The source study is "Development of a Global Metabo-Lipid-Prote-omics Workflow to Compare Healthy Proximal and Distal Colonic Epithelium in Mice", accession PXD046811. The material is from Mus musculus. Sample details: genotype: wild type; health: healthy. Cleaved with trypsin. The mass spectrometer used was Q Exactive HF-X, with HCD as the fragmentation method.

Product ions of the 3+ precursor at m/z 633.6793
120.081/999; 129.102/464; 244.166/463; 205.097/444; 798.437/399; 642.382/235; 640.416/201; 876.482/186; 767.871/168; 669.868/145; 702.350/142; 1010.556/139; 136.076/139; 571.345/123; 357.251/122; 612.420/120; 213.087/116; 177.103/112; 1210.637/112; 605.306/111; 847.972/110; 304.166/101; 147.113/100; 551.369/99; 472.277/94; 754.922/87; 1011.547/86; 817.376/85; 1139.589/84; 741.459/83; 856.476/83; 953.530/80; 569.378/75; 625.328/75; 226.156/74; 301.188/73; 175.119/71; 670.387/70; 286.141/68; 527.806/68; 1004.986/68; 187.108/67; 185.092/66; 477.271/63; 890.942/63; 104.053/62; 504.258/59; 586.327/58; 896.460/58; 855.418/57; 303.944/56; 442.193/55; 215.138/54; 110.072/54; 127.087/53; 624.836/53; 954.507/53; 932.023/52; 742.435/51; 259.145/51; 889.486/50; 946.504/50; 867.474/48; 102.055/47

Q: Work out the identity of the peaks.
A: 102.06: imm. E, 120.08: imm. F, 129.10: y_1-18, 147.11: y_1, 177.10: a_2, 185.09: internal-PD-28, 187.11: internal-VS, 205.10: b_2, 213.09: internal-PD, 226.16: y_2-18, 244.17: y_2, 286.14: internal-DVA, 304.17: b_3, 357.25: y_3, 472.28: y_4, 477.27: y_9^2, 571.35: y_5, 642.38: y_6, 669.87: y_13^2, 741.46: y_7, 742.44: b_8-18, 754.92: y_15^2, 798.44: y_16^2, 847.97: y_17^2, 856.48: y_8, 867.47: y_18-18^2, 876.48: y_18^2, 889.49: b_9, 946.50: b_10, 953.53: y_9, 1010.56: y_10, 1139.59: y_11, 1210.64: y_12

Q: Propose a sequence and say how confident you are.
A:
* FGVSGIKAEGPDVAVDLPK: 0.99

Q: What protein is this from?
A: AHNAK nucleoprotein (Ahnak, E9Q616), residues 3210 to 3228.

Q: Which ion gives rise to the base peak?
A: m/z 120.081 represents imm. F, namely the immonium ion of phenylalanine.

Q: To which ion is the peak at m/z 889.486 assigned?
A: Peak at m/z 889.486, assigned b_9: the first 9 residues (FGVSGIKAE), charge 1+.